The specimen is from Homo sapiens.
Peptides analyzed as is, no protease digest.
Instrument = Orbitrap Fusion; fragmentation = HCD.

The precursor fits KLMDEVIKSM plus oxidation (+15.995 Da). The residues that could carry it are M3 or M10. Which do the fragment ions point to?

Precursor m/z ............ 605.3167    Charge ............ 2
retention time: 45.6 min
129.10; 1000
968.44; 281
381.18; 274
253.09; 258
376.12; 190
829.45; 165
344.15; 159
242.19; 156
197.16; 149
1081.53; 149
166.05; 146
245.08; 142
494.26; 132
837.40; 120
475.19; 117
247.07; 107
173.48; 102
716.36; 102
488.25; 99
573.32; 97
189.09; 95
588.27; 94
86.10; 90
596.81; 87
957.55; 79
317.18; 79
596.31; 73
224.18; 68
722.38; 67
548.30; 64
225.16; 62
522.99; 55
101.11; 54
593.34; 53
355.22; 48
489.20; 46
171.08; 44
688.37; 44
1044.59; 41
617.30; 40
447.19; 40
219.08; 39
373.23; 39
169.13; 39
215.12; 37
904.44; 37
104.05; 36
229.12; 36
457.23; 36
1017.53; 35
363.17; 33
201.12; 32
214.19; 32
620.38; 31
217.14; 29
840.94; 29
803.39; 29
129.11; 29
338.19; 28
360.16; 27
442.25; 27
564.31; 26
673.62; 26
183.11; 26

There is a fit between y2 at 253.09, y3 at 381.18 and b7 at 829.45 and M10, and none between y2 at 253.09, y3 at 381.18 and b7 at 829.45 and M3. With the modification at M10, the peptide reads KLMDEVIKSM(+15.99).

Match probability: 0.99
Identified fragments: 166.05 [y1], 253.09 [y2], 381.18 [y3], 494.26 [y4], 593.34 [y5], 722.38 [y6], 837.40 [y7], 968.44 [y8], 1081.53 [y9], 242.19 [b2], 373.23 [b3], 488.25 [b4], 617.30 [b5], 716.36 [b6], 829.45 [b7], 957.55 [b8], 189.09 [y2-CH4SO], 317.18 [y3-CH4SO], 363.17 [y3-H2O], 904.44 [y8-CH4SO], 1017.53 [y9-CH4SO], 224.18 [b2-H2O], 225.16 [b2-NH3], 355.22 [b3-H2O], 101.11 [a1], 214.19 [a2], 688.37 [a6], 573.32 [prec-CH4SO²⁺], 596.31 [prec-H2O²⁺], 596.81 [prec-NH3²⁺], 201.12 [int. EV-CO], 219.08 [int. MD-CO], 229.12 [int. EV], 245.08 [int. DE], 247.07 [int. MD], 344.15 [int. DEV], 360.16 [int. LMD], 376.12 [int. MDE], 457.23 [int. DEVI], 475.19 [int. MDEV], 489.20 [int. LMDE], 86.10 [Imm-L/I], 104.05 [Imm-M]